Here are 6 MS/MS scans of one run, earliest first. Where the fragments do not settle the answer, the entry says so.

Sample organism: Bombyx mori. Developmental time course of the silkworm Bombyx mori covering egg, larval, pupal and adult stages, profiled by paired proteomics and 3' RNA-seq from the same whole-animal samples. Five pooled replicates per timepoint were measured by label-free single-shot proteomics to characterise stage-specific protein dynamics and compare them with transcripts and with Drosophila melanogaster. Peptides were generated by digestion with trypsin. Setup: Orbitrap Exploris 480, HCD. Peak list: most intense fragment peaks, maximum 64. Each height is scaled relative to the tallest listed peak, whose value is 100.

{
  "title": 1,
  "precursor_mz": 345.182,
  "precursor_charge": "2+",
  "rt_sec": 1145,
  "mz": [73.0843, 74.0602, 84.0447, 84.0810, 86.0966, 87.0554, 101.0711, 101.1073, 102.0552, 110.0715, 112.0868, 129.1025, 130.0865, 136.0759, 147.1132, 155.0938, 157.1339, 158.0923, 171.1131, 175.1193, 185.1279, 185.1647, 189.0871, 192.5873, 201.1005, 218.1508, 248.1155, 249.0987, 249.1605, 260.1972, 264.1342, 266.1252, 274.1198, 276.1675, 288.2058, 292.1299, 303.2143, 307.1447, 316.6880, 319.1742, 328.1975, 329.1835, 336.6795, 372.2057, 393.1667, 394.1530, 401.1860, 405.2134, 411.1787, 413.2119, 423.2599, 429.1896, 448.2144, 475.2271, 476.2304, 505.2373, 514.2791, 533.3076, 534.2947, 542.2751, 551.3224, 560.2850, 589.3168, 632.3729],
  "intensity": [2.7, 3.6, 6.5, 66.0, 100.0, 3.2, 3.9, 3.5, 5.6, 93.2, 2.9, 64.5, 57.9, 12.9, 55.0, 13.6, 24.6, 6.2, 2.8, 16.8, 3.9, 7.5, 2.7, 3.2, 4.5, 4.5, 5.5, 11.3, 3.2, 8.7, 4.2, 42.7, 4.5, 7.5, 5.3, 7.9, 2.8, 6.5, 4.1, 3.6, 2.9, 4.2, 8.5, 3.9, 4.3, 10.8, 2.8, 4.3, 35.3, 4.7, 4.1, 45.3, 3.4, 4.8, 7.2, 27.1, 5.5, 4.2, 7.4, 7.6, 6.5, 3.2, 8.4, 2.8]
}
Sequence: ALGESGR, probability 55%; or something else, probability 45%
Assignments:
- 84.0447: E-H2O immonium
- 86.0966: L/I immonium
- 102.0552: E immonium
- 112.0868: R-NH3 immonium
- 157.1339: a2+
- 158.0923: y1-NH3+
- 175.1193: y1+
- 185.1279: b2+
- 319.1742: y3+
- 448.2144: y4+
- 505.2373: y5+

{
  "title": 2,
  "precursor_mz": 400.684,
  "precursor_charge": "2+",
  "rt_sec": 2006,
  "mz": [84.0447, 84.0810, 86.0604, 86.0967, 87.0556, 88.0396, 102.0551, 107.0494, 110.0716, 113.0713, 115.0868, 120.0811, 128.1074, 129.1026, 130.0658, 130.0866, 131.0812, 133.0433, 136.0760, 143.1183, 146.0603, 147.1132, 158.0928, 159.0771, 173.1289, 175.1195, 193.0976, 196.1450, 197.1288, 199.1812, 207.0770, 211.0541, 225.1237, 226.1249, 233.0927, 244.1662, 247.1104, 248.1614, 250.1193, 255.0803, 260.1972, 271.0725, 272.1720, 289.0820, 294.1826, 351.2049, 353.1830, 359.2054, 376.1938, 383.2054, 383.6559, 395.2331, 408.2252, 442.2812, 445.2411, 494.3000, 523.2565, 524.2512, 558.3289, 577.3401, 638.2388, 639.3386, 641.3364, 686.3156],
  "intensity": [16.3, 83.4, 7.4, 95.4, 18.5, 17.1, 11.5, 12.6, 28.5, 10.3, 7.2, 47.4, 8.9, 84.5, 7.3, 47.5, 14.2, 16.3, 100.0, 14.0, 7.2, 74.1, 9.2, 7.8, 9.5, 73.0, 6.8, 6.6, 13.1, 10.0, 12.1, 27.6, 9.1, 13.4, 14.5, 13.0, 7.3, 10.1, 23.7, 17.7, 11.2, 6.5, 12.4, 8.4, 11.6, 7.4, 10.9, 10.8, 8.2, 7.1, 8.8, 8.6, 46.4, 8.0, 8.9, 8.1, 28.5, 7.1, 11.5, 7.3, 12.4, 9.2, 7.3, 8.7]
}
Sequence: NYDGGFK, probability 95%
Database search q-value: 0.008; Protein's organism: Bombyx mori
Assignments:
- 84.0810: K-NH3 immonium
- 87.0556: a1+
- 88.0396: D immonium
- 120.0811: F immonium
- 129.1026: y1-H2O+
- 130.0866: y1-NH3+
- 136.0760: Y immonium
- 147.1132: y1+
- 250.1193: a2+
- 294.1826: y2+
- 351.2049: y3+
- 408.2252: y4+
- 523.2565: y5+
- 686.3156: y6+

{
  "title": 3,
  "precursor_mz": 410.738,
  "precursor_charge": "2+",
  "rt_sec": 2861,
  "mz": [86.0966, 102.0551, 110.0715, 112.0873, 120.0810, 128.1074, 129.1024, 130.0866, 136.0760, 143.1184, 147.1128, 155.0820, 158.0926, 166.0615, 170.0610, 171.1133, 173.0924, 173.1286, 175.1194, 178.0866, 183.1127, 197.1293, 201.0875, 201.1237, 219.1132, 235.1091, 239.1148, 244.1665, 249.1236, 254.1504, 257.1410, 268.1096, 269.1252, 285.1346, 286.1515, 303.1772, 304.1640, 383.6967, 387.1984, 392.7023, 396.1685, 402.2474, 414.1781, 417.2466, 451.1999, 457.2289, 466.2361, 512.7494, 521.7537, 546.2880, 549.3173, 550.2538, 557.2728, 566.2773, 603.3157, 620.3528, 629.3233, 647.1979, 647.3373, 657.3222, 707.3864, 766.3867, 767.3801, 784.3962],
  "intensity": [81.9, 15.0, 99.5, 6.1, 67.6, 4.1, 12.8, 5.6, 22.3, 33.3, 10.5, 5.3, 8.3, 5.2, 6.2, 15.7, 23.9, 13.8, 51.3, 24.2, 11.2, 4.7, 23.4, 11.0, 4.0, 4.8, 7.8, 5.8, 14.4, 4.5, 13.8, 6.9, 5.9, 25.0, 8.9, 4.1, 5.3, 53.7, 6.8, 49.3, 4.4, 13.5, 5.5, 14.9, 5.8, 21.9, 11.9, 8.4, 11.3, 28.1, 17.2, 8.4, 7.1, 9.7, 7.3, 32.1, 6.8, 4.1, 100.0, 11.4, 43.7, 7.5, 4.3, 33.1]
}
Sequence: LSAFVQR, probability 98%
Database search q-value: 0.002
Assignments:
- 86.0966: L/I immonium
- 112.0873: R-NH3 immonium
- 120.0810: F immonium
- 158.0926: y1-NH3+
- 173.1286: a2+
- 175.1194: y1+
- 183.1127: b2-H2O+
- 201.1237: b2+
- 244.1665: a3+
- 254.1504: b3-H2O+
- 286.1515: y2-NH3+
- 303.1772: y2+
- 402.2474: y3+
- 549.3173: y4+
- 620.3528: y5+
- 707.3864: y6+
Probably mixed in: VAEFHTELER (3+, m/z 410.88): b2+ 171.1133, y2+ 304.1640, y3+ 417.2466, y4+ 546.2880, y5+ 647.3373, y6+ 784.3962

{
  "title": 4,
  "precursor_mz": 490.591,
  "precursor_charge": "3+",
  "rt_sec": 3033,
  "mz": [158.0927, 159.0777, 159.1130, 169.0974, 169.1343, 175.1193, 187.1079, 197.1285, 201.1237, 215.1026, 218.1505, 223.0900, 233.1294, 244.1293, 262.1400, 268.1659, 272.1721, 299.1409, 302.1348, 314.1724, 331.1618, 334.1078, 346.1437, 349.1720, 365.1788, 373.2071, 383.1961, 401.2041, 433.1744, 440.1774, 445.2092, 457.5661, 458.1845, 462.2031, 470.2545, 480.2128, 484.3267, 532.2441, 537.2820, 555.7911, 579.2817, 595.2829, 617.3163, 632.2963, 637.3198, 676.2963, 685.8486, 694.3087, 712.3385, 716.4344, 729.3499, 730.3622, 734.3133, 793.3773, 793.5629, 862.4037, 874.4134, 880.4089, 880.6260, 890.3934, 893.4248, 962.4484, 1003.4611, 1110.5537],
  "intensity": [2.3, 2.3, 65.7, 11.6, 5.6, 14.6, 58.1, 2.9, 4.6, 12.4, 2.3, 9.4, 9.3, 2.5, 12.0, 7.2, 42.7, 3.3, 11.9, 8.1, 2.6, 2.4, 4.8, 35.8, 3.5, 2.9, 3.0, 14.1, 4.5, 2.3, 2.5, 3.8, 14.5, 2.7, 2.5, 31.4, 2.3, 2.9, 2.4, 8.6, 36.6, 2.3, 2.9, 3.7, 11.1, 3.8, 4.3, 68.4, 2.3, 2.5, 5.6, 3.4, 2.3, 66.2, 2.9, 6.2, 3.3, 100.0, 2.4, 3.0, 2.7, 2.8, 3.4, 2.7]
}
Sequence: VPYYNRPTFNAK, probability 65%; or something else, probability 35%
Assignments:
- 169.1343: a2+
- 197.1285: b2+
- 201.1237: y2-NH3+
- 218.1505: y2+
- 457.5661: y11+++
- 555.7911: y9++
- 637.3198: y10++
- 685.8486: y11++

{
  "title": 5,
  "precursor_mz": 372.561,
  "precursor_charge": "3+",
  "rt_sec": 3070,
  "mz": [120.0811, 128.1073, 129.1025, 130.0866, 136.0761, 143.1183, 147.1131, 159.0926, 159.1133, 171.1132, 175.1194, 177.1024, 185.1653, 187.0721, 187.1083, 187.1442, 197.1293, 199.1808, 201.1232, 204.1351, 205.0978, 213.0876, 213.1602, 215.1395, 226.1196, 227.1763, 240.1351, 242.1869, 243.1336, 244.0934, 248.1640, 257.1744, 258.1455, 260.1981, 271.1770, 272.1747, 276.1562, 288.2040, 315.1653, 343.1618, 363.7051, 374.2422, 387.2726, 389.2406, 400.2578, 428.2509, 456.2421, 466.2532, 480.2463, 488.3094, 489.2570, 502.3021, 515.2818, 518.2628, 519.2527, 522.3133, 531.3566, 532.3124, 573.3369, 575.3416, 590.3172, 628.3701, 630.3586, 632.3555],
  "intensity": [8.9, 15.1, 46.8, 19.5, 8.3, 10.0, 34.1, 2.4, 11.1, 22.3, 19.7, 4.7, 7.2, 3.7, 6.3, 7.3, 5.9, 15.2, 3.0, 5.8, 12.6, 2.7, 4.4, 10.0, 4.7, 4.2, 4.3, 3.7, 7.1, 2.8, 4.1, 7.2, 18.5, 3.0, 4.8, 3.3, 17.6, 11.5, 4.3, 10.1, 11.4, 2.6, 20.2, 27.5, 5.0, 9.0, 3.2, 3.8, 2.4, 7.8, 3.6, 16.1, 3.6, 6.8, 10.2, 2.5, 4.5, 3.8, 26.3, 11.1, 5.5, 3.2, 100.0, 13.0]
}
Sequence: LKGEISVLEK, probability 98%
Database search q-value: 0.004
Assignments:
- 129.1025: y1-H2O+
- 130.0866: y1-NH3+
- 147.1131: y1+
- 242.1869: b2+
- 258.1455: y2-H2O+
- 276.1562: y2+
- 315.1653: int. KGE
- 389.2406: y3+
- 400.2578: a4+
- 428.2509: b4+
- 488.3094: y4+
- 575.3416: y5+
- 628.3701: b6+

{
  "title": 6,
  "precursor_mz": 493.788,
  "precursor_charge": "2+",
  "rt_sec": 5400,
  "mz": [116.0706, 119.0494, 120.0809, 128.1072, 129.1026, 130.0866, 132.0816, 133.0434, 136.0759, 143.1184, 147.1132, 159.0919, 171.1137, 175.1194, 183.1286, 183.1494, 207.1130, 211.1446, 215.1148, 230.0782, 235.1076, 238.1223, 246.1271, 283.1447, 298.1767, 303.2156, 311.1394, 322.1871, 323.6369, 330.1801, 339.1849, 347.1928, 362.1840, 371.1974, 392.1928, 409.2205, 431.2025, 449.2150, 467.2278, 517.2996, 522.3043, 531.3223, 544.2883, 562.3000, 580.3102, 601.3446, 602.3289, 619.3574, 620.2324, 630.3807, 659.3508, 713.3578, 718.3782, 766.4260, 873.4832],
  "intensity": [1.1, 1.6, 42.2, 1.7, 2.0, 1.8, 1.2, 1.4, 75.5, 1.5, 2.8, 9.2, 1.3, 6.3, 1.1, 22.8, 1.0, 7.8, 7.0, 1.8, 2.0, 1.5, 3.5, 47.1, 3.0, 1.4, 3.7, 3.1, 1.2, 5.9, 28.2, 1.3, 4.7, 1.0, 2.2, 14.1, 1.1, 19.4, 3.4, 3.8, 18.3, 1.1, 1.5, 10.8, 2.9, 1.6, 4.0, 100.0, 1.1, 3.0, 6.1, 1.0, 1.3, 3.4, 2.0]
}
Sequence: LGWLGLAEK, probability 85%; or something else, probability 15%
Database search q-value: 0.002; Protein's organism: Bombyx mori
Assignments:
- 129.1026: y1-H2O+
- 130.0866: y1-NH3+
- 143.1184: a2+
- 147.1132: y1+
- 159.0919: W immonium
- 171.1137: b2+
- 339.1849: b3-H2O+
- 347.1928: y3+
- 517.2996: y5+
- 630.3807: y6+
- 873.4832: y8+